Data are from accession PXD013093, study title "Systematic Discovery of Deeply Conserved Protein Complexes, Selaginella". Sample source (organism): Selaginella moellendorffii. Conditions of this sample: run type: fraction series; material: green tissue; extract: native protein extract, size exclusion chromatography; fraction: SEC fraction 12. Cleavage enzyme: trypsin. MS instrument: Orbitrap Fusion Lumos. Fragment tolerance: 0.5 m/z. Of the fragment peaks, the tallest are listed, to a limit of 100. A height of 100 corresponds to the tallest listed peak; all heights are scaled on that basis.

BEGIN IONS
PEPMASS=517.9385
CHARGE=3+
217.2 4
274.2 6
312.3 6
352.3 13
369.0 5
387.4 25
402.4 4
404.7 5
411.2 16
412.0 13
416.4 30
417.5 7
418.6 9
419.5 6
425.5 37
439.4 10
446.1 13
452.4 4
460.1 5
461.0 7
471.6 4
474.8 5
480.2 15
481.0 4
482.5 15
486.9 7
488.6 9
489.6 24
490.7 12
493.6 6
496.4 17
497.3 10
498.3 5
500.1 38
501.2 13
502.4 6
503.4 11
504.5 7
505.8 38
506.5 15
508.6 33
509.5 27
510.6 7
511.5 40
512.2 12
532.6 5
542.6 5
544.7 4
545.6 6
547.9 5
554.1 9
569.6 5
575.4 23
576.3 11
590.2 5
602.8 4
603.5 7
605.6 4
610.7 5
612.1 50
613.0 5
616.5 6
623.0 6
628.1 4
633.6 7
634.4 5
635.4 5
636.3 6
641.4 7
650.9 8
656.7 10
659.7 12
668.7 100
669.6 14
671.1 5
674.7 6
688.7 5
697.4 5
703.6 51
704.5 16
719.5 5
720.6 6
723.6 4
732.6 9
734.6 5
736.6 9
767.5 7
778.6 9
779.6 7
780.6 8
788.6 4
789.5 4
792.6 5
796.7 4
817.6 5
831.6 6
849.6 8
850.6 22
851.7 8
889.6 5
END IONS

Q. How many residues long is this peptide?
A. Length: 14 residues.

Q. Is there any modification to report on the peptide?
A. No, none.

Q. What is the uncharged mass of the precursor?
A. 1550.794 Da; that is (m/z − 1.00728) times 3.

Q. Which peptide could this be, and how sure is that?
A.
1) DTLGHEPVQELVSK [98%]

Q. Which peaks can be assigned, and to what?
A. y12 2+ 668.7 | y6 or b13 2+ 703.6 | y11 2+ 612.1 | b8 2+ 425.5 | b8-H2O 2+ 416.4 | b4 387.4 | b9 2+ 489.6 | y5 575.4 | y6 2+ 352.3 | y12 3+ or y4 446.1 | precursor-H2O 3+ 512.2 | y5 isotope 576.3 | b10 2+ 554.1 | b8 849.6

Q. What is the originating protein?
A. Mitochondrial proton/calcium exchanger protein (SELMODRAFT_451568, D8RVZ0), residues 674 to 687; the same sequence is also encoded elsewhere (other genes: 1).

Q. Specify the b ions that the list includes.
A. b4, b8, b9 and b10.

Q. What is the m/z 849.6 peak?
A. The signal at m/z 849.6 corresponds to b8, namely the first 8 residues (DTLGHEPV), charge 1+.

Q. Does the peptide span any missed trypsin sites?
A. None.